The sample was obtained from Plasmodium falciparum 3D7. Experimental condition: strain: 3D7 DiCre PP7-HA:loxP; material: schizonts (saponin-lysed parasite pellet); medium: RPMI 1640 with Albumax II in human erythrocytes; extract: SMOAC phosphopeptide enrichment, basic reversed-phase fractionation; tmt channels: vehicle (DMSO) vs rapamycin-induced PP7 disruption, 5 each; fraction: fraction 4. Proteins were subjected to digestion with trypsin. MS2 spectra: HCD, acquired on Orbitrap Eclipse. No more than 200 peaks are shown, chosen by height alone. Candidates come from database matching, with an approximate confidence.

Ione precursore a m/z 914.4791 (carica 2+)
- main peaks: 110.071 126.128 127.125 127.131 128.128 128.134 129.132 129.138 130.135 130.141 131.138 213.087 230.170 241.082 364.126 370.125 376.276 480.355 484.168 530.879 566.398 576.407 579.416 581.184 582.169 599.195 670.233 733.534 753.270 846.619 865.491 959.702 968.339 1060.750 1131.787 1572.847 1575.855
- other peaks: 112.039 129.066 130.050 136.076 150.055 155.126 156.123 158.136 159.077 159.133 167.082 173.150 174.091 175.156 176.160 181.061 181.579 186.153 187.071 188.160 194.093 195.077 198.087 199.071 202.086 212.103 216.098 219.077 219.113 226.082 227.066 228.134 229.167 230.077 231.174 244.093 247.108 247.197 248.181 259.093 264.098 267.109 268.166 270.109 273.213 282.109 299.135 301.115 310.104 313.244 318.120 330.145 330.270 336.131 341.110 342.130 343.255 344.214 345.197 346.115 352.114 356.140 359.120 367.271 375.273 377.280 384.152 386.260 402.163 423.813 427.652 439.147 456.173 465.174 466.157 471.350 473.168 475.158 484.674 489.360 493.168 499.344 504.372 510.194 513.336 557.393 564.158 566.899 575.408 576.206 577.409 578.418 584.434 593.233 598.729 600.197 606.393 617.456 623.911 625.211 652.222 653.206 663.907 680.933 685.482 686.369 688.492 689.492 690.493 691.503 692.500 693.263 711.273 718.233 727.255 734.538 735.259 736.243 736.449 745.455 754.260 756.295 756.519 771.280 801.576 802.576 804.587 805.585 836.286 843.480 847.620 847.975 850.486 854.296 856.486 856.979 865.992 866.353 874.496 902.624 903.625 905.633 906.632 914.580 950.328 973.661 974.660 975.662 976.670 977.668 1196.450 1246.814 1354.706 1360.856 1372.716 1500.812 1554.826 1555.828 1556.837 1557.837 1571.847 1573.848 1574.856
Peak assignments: 376.276 [y1]; 733.534 [y2]; 846.619 [y3]; 959.702 [y4]; 1060.750 [y5]; 530.879 [y5 2+]; 1131.787 [y6]; 566.398 [y6 2+]; 1246.814 [y7]; 623.911 [y7 2+]; 1360.856 [y8]; 680.933 [y8 2+]; 745.455 [y9 2+]; 557.393 [y6-H2O 2+]; 736.449 [y9-H2O 2+]; 241.082 [b2-H3PO4]; 370.125 [b3-H3PO4]; 484.168 [b4-H3PO4]; 599.195 [b5-H3PO4]; 670.233 [b6-H3PO4]; 771.280 [b7-H3PO4]; 1354.706 [b10-H3PO4]; 865.491 [prec-H3PO4 2+]; 159.077 [int(DA-CO)]; 187.071 [int(DA)]; 216.098 [int(EN-CO)]; 226.082 [int(EN-H2O)]; 230.077 [int(ND)]; 244.093 [int(EN)]; 259.093 [int(EE)]; 301.115 [int(NDA)]; 341.110 [int(END-H2O)]; 359.120 [int(END)]; 402.163 [int(NDAT)]; 471.350 [int(IK(+229.16))]; 584.434 [int(LIK(+229.16))]; 685.482 [int(TLIK(+229.16))]; 230.170 [cleaved tag]; 126.128 [tag reporter]; 127.125 [tag reporter]; 127.131 [tag reporter]; 128.128 [tag reporter]; 128.134 [tag reporter]; 129.132 [tag reporter]; 129.138 [tag reporter]; 130.135 [tag reporter]; 130.141 [tag reporter]; 131.138 [tag reporter]; 231.174 [cleaved tag isotope]; 377.280 [y1 isotope]; 566.899 [y6 2+ isotope]; 600.197 [b5-H3PO4 isotope]; 734.538 [y2 isotope]; 847.620 [y3 isotope]; 865.992 [prec-H3PO4 2+ isotope]
Sequence: (+42.01)-S(+79.97)EENDATLIK(+229.16)K(+229.16)
Match confidence: 0.99
Competing matches: none in contention
Formula: C70[13C]8H133N16[15N]2O29P | Calculated monoisotopic mass: 1826.9433 Da | Explained intensity: 64% | Cleavages seen: 9 of 10 | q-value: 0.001 | Organism: Plasmodium falciparum | Measured neutral mass: 1826.944 Da | Stretches of unproven order: S1-E2